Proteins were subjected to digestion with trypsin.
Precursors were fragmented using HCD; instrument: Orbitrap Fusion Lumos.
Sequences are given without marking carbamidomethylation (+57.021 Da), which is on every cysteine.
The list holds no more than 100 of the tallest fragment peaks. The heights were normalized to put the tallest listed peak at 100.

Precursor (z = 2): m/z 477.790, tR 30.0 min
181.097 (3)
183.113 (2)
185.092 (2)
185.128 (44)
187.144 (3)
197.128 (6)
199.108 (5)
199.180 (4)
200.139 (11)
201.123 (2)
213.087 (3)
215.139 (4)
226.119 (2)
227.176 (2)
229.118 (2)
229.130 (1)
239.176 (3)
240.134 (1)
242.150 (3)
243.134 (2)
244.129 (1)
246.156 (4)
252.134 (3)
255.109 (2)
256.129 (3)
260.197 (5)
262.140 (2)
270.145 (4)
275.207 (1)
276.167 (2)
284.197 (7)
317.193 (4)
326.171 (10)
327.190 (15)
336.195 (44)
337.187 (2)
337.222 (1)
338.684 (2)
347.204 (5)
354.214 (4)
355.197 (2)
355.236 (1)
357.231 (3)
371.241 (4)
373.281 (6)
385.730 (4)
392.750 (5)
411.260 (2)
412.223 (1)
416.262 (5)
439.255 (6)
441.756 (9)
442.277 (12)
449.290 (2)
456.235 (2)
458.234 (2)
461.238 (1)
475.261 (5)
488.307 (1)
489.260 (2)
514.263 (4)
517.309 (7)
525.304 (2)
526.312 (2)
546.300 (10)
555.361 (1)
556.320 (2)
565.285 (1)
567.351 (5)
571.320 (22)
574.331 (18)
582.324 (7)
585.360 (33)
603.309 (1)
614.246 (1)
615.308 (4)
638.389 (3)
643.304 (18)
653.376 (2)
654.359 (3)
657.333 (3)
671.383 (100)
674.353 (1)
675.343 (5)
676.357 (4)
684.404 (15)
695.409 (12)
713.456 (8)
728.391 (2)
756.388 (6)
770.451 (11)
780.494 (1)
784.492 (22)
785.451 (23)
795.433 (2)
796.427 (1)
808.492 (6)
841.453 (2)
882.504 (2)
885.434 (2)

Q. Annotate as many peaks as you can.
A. y2 +AR at 246.156, y3 +A at 317.193, y4 +V at 416.262, y5 +T at 517.309, y6 +G at 574.331, y7 +P at 671.383, y7^2+ at 336.195, y8 +V at 770.451, y8^2+ at 385.730, b2 +AI at 185.128, b3 +V at 284.197, b7 at 638.389, y2-17 at 229.130, y6-18 at 556.320, y7-18 at 653.376, y7-17 at 654.359, y7-18^2+ at 327.190, int TV-18 at 183.113, int VP at 197.128, int TV at 201.123, int VAA at 242.150, int PGT at 256.129, int VPGT at 355.197

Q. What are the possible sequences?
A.
1) AIVPGTVAAR	99%

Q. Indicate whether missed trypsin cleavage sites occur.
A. None.

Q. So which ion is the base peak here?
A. m/z 671.383 is identified as y7, representing the last 7 residues (PGTVAAR), charge 1+.

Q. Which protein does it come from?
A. Nitrate reductase [NADPH] (CTHT_0018340, G0S2S8, Chaetomium thermophilum), residues 408 to 417.